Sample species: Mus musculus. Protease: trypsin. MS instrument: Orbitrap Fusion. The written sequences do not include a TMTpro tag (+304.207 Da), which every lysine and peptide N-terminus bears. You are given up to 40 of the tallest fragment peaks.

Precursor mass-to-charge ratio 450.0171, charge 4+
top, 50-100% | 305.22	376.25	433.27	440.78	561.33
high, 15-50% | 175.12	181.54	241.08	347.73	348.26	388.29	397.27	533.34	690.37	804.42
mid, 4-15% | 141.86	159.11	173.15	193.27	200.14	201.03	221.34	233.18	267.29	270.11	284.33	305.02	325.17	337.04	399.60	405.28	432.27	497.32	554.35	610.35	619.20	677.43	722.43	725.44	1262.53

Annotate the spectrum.
y1 +R	175.12
y3(2+) +SK	347.73
y4(2+) +V	397.27
y5(2+) +S	440.78
y6(2+) +I	497.32
y7(2+) +N	554.35
b1 +A	376.25
b2 +G	433.27
b3 +Q	561.33
b4 +E	690.37
b5 +N	804.42
y3-NH3	677.43
y5-NH3(2+)	432.27
y8-NH3(2+)	610.35
a1	348.26
a2	405.28
a3	533.34
cleaved tag	305.22

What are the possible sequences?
{"AGQENISVSKR": "99%"}

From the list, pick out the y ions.
y1, y3, y4, y5, y6 and y7.

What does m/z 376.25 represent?
You are looking at b1 at m/z 376.25, which corresponds to the first residue (A), charge 1+.

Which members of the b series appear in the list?
b1, b2, b3, b4 and b5.

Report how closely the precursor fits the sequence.
Theoretical m/z = 450.0173, thus error = -0.5 ppm.